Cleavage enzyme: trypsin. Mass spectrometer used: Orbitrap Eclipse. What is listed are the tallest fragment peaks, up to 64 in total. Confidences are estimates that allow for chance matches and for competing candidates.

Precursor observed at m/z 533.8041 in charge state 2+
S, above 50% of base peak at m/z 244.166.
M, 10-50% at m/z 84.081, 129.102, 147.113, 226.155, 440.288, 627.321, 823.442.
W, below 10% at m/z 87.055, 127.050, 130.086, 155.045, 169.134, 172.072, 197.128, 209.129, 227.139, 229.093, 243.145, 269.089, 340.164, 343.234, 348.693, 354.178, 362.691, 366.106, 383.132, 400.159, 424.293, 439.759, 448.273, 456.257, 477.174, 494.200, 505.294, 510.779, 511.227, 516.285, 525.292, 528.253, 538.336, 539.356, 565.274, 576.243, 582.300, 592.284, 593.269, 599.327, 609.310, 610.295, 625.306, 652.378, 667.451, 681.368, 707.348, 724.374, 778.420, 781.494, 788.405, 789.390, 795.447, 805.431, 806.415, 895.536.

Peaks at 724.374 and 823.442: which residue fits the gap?
Delta = 99.068; match: valine (V) (residue mass 99.068).

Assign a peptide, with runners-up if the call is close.
- GNNNKVPVPK - 99%

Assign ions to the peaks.
mz,ion
147.113,y1
244.166,y2
343.234,y3
440.288,y4
539.356,y5
667.451,y6
781.494,y7
895.536,y8
448.273,y8^2
505.294,y9^2
172.072,b2
400.159,b4
528.253,b5
627.321,b6
724.374,b7
362.691,b7^2
823.442,b8
129.102,y1-18
130.086,y1-17
226.155,y2-18
227.139,y2-17
439.759,y8-17^2
155.045,b2-17
269.089,b3-17
383.132,b4-17
511.227,b5-17
609.310,b6-18
610.295,b6-17
707.348,b7-17
354.178,b7-17^2
805.431,b8-18
806.415,b8-17
599.327,a6
795.447,a8
525.292,precursor-17^2
169.134,VP-28 internal
197.128,VP internal
229.093,NN internal
243.145,NK internal
424.293,KVPV internal
456.257,NNKV internal
84.081,imm K-17
87.055,imm N

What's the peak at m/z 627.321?
Peak at m/z 627.321, assigned b6: the first 6 residues (GNNNKV), charge 1+.

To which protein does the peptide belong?
Uncharacterized protein (KIW84_024496, A0A9D5B7S8, Pisum sativum), residues 154 to 163.